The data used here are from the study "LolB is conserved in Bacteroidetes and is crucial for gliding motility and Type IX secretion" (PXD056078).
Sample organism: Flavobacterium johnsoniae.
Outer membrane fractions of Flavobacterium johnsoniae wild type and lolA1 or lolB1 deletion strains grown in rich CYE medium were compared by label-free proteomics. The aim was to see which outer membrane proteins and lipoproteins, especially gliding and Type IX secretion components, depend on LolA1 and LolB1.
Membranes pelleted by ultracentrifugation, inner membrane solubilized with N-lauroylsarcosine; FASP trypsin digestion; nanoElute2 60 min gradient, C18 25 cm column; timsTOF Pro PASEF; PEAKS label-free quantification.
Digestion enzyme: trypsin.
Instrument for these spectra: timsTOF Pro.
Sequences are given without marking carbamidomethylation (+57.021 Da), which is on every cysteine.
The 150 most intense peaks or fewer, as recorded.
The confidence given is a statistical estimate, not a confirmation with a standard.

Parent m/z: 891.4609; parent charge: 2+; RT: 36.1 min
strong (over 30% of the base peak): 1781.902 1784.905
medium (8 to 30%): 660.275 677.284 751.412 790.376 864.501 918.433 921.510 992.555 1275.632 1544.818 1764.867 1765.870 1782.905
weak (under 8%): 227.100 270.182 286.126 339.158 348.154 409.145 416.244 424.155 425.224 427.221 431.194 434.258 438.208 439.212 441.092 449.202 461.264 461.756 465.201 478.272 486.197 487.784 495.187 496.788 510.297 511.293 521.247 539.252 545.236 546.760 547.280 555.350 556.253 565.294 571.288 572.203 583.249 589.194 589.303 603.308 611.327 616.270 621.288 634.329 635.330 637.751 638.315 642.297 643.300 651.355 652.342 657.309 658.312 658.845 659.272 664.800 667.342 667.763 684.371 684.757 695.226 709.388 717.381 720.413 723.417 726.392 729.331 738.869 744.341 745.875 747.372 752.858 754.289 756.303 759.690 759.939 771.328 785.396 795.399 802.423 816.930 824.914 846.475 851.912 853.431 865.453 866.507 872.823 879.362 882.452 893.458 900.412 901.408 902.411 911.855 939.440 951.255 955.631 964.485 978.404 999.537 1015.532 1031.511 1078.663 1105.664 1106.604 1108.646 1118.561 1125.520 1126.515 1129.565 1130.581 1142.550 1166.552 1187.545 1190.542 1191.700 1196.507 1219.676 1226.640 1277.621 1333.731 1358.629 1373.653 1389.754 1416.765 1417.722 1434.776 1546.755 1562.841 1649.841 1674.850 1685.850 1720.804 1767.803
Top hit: SNHVTIVLGAINNTQSN 0.99
Calculated mass: 1780.9068 Da
Share of listed intensity explained: 33%
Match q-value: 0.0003
Protein's organism: Flavobacterium johnsoniae
Neutral mass: 1780.907 Da
Termini: one end was not made by the enzyme
Residues the ladder does not order: S1-V4
Assigned peaks: 348.154 y_3, 449.202 y_4, 677.284 y_6, 790.376 y_7, 918.433 y_9, 1031.511 y_10, 1130.581 y_11, 438.208 b_4, 539.252 b_5, 652.342 b_6, 751.412 b_7, 864.501 b_8, 921.510 b_9, 461.264 b_9(2+), 992.555 b_10, 496.788 b_10(2+), 1219.676 b_12, 1333.731 b_13, 1434.776 b_14, 1562.841 b_15, 1649.841 b_16, 431.194 y_4-H2O, 545.236 y_5-H2O, 659.272 y_6-H2O, 900.412 y_9-H2O, 901.408 y_9-NH3, 1226.640 y_12-NH3, 521.247 b_5-H2O, 634.329 b_6-H2O, 846.475 b_8-H2O, 487.784 b_10-H2O(2+), 658.845 b_13-NH3(2+), 1416.765 b_14-H2O, 1417.722 b_14-NH3, 709.388 b_14-NH3(2+), 1544.818 b_15-H2O, 816.930 b_16-NH3(2+), 723.417 a_7, 882.452 precursor-H2O(2+), 270.182 internal VLG, 439.212 b_4 13C, 635.330 b_6-H2O 13C, 902.411 y_9-NH3 13C